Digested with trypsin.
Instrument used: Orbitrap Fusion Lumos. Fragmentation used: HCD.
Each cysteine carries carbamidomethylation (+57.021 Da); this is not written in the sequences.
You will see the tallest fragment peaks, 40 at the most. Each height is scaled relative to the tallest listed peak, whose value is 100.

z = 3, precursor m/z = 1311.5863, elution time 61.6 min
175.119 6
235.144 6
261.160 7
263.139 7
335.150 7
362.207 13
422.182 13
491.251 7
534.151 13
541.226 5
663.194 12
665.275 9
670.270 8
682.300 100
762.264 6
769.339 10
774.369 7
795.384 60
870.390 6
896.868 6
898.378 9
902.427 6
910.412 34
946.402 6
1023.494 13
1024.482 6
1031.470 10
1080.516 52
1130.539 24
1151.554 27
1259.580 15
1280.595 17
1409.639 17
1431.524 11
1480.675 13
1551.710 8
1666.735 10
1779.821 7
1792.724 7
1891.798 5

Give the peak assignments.
y1 175.119 | y2 335.150 | y3 422.182 | y5 682.300 | y6 795.384 | y7 910.412 | y8 1023.494 | y9 1080.516 | y10 1151.554 | y11 1280.595 | y12 1409.639 | y13 1480.675 | y14 1551.710 | y15 1666.735 | y16 1779.821 | b2 261.160 | b3 362.207 | b7 774.369 | b8 902.427 | b9 1031.470 | b10 1130.539 | b11 1259.580 | b15 1792.724 | b16 1891.798 | y5-NH3 665.275 | int. VY-CO 235.144 | int. VY 263.139 | int. YVLD 491.251 | int. CEED 534.151 | int. PEGEQ 541.226 | int. PEGEQE 670.270

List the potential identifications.
FITPEGEQEVECEEDVYVLDAAEEAGLDLPYSCR - 99%

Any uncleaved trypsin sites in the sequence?
Zero.

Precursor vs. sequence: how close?
theoretical_mz=1311.5837; error=+2.0 ppm.

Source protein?
Ferredoxin-1, chloroplastic (FD1, O04090), residues 59 to 92.